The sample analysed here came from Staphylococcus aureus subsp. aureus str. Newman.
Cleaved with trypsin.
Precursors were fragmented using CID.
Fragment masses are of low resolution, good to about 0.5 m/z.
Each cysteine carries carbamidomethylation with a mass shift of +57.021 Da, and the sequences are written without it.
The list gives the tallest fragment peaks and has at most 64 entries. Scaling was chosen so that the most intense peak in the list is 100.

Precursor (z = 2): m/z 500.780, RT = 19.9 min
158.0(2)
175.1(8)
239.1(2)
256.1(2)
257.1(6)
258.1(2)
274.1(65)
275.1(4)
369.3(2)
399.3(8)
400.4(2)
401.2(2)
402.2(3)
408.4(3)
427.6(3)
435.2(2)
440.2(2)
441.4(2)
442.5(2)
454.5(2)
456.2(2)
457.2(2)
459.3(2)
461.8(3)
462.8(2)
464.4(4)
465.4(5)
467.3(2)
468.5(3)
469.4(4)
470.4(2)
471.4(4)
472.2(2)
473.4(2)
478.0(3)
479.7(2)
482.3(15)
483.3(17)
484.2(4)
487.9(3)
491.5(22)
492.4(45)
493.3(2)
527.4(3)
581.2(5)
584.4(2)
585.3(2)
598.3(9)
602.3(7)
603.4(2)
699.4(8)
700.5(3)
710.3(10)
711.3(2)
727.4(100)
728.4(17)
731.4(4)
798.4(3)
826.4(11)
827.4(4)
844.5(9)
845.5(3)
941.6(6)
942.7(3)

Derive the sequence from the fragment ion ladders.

Precursor: m/z 500.780; charge: 2+; neutral mass: 999.545 Da.

y series (read from the C-terminus; start 19.018, water plus a proton):
y1 175.1: +156.1 = R
y2 274.1: +99.0 = V
y ion 602.3: +328.2 = a stretch of undetermined residues
y ion 731.4: +129.1 = E
y ion 844.5: +113.1 = L/I
MH+ minus the last y ion: 156.1 = R

We read the b series from the N-terminus, starting from a proton (1.007):
b ion 399.3: +398.3 = a stretch of undetermined residues
b ion 527.4: +128.1 = K/Q
b ion 598.3: +70.9 = A
b ion 727.4: +129.1 = E
b ion 826.4: +99.0 = V
MH+ - H2O - last b ion: 156.1 = R

For the matched peptide, RIEQAEVR, the calculated mass is 999.546 Da. The steps do not tell L from I or K from Q, so the letters chosen there are not shown by the ladders.

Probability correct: 99%
Fragment assignments:
b6 727.4
y2 274.1
prec-H2O^2+ 491.5
b6 isotope 728.4
b7 826.4
b6-NH3 710.3
b5 598.3
y7 844.5
a6 699.4
y1 175.1
b3 399.3
y5 602.3
y2-NH3 257.1
b5-NH3 581.2
y6 731.4
b4 527.4
a7 798.4
y7 isotope 845.5
y4-H2O 456.2
y1-NH3 158.0
y2-H2O 256.1
y5 isotope 603.4
b6-NH3 isotope 711.3
b3 isotope 400.4